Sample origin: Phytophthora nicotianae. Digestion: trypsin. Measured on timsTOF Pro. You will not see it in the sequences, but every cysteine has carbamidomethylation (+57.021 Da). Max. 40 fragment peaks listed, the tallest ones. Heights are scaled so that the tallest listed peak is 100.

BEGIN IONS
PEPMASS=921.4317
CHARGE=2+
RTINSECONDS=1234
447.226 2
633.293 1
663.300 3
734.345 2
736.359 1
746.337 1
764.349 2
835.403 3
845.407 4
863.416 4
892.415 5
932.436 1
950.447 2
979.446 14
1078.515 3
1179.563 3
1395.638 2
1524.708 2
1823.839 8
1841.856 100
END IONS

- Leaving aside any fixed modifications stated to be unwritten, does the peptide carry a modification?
  None to report.

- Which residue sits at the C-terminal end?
  Arginine (R).

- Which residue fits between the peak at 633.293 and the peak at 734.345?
  A difference of 101.052 is observed; it matches threonine (T), residue mass 101.048.

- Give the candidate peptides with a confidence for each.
  FGLESETVSGTTDQQSR
Match probability: 0.99

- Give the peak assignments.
  447.226 → b4
633.293 → y5
663.300 → b6
734.345 → y6
746.337 → b7-H2O
764.349 → b7
845.407 → b8-H2O
863.416 → b8
892.415 → y8
932.436 → b9-H2O
950.447 → b9
979.446 → y9
1078.515 → y10
1179.563 → y11
1395.638 → y13
1841.856 → prec

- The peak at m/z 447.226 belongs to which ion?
  Ion: b4. m/z: 447.226. Corresponds to the first 4 residues (FGLE), charge 1+.

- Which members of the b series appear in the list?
  b4, b6, b7, b8 and b9.